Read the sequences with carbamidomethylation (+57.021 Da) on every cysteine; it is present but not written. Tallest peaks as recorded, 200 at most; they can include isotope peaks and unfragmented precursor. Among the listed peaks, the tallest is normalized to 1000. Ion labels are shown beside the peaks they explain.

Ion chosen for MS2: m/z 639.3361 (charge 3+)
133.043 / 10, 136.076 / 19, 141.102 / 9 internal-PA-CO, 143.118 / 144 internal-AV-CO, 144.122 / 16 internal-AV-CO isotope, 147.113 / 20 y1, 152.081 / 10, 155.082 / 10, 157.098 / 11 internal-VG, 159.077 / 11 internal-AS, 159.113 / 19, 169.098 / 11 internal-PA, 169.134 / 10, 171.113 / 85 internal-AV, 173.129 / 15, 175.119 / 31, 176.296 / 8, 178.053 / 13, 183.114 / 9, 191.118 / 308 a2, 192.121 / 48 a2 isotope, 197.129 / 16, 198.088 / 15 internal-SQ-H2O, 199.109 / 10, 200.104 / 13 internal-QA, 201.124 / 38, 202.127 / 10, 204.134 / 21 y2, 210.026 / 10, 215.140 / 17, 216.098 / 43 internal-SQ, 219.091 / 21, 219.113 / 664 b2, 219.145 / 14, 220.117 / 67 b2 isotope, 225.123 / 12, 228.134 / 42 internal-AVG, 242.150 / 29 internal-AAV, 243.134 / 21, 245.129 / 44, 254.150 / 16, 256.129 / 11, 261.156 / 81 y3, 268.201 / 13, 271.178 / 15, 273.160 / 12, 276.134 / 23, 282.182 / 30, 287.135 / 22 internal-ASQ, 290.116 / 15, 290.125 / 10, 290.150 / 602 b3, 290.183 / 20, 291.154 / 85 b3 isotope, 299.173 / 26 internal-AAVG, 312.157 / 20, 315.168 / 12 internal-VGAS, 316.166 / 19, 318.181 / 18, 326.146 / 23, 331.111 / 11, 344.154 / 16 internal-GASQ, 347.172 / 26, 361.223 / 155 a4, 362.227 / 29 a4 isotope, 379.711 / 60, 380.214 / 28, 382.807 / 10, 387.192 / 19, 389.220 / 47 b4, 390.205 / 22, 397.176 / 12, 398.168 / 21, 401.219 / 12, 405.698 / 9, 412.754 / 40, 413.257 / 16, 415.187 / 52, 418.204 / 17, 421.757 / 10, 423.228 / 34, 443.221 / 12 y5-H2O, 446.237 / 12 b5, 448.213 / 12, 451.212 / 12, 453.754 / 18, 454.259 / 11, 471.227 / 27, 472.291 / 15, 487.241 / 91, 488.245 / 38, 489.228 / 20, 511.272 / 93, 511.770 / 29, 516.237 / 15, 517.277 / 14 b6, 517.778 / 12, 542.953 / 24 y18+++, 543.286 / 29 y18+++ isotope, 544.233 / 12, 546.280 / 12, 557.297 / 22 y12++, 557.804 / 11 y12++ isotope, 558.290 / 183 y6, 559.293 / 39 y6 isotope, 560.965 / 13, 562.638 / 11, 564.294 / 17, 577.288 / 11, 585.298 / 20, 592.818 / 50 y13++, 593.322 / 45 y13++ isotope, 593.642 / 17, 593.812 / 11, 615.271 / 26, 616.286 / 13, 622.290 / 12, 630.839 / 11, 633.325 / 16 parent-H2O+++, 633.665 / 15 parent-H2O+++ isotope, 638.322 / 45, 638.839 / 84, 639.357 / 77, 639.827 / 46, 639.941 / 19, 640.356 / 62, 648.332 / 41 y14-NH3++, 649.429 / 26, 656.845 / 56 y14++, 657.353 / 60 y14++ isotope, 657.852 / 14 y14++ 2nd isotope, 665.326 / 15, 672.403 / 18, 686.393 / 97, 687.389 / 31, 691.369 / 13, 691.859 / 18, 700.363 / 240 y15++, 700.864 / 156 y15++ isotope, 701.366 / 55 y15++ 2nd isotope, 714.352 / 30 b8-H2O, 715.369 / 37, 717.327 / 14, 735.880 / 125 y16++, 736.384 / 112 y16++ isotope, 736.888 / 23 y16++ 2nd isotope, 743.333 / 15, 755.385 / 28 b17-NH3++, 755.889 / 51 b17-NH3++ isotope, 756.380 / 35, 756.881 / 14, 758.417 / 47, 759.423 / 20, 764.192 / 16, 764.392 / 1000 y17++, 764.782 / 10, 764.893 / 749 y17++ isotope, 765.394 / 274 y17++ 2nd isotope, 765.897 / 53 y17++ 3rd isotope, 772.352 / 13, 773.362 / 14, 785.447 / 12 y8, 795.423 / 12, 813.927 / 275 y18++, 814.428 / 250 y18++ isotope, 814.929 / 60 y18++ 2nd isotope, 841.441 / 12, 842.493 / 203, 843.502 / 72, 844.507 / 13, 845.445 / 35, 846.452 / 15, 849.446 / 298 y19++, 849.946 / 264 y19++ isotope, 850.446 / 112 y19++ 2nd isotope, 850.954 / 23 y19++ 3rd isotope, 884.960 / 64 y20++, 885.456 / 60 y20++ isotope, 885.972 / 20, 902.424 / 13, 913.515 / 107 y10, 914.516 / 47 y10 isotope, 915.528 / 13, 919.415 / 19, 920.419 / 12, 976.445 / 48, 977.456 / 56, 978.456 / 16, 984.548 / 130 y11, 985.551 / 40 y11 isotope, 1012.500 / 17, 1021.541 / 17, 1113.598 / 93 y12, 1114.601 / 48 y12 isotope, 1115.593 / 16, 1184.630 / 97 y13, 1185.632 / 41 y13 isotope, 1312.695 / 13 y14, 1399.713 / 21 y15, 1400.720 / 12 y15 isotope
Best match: FAAVGASQAEAAGVKPAEGGK
Posterior probability: 99%
Runners-up: nothing close
Mods: none; Calculated mass: 1914.9799 Da; Matched intensity: 73%; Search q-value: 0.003; Protein match: Unc-54 (WBGene00117763, A0A2A6B7G8); Position in protein: 194-214; Observed mass: 1914.986 Da; Order not fixed by the main ion series: A12-G13, V14-K15, P16-E18

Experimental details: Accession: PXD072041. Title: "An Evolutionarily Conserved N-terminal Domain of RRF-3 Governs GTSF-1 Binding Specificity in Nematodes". Species in the dataset: Caenorhabditis briggsae and Pristionchus pacificus. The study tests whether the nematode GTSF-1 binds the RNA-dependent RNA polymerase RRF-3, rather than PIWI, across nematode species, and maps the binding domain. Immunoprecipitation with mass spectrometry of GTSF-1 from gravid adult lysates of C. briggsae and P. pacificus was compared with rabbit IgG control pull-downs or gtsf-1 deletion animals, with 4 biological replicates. Proteins were cut into peptides with trypsin. Mass spectrometer Q Exactive Plus, fragmentation HCD.